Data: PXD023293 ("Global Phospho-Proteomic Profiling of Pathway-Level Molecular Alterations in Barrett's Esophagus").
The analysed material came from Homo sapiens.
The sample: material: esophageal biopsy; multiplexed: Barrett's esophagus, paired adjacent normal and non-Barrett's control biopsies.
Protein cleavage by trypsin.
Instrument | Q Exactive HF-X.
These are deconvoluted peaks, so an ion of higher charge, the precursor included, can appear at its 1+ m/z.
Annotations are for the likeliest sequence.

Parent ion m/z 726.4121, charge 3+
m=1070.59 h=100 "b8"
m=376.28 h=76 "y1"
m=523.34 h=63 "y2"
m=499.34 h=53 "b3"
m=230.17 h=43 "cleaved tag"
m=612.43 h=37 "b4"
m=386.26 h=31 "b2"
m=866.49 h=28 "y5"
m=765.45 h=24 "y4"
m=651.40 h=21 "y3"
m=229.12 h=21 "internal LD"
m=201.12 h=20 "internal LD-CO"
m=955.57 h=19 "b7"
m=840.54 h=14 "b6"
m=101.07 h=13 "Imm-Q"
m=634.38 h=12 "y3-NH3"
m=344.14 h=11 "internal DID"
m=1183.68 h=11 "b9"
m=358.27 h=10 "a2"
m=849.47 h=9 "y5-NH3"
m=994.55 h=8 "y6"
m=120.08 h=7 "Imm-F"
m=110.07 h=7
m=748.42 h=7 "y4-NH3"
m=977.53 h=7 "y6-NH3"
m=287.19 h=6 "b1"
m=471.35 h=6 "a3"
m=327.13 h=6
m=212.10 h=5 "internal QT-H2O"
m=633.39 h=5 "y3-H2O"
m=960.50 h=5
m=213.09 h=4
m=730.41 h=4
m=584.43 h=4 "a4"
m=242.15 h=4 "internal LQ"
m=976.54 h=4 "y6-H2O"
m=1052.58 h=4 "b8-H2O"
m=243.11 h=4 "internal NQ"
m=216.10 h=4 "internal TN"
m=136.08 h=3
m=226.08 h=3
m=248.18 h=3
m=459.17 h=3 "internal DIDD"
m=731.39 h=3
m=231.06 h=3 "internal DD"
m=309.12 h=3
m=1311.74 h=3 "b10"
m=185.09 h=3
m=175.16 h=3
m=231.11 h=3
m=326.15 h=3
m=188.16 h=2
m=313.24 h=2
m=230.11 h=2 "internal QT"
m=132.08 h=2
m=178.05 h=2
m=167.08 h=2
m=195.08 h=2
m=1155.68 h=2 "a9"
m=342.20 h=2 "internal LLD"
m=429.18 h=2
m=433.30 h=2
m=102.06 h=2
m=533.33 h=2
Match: [TMT6plex]-GVLLDIDDLQTNQFK[TMT6plex]
Confidence in the match: confident, 99%
Chemical formula: C92[13C]8H163N21[15N]2O30 | Theoretical neutral mass: 2176.2145 Da | Precursor mass error: -0.0 ppm | Cleavages seen: 13 of 14 | Taxon: Homo sapiens | Residues whose order the peaks leave open: D5-I6